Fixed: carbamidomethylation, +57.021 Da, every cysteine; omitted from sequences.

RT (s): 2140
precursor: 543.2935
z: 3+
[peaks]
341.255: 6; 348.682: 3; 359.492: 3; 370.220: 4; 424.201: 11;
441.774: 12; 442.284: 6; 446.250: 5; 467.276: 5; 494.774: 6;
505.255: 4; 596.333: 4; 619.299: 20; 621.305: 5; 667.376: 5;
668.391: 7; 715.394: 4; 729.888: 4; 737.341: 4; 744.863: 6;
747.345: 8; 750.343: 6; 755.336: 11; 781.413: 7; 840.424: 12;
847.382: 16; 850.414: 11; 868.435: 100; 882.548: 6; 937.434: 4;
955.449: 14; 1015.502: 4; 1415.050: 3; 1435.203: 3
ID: EQLLLALPMNAVCR
Confidence in the match: very likely
PTMs: only the fixed ones | Formula: C70H122N20O20S2 | Cleavages seen: 5 of 13 | Source protein: Ribosomal protein L32p (MXAN_4774, Q1D337) | Protein positions: 147-160
Interpreted peaks:
m/z 424.20: y7^2
m/z 505.26: y4
m/z 619.30: y5
m/z 668.39: b6
m/z 750.34: y6
m/z 847.38: y7

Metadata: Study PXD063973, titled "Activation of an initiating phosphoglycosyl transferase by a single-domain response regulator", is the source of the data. Sample origin: Myxococcus xanthus DK 1622. Sample conditions: strain: DK1622 background; material: cells. The protease used was trypsin. Mass spectrometer: Orbitrap Exploris 480. Fragmentation method: HCD.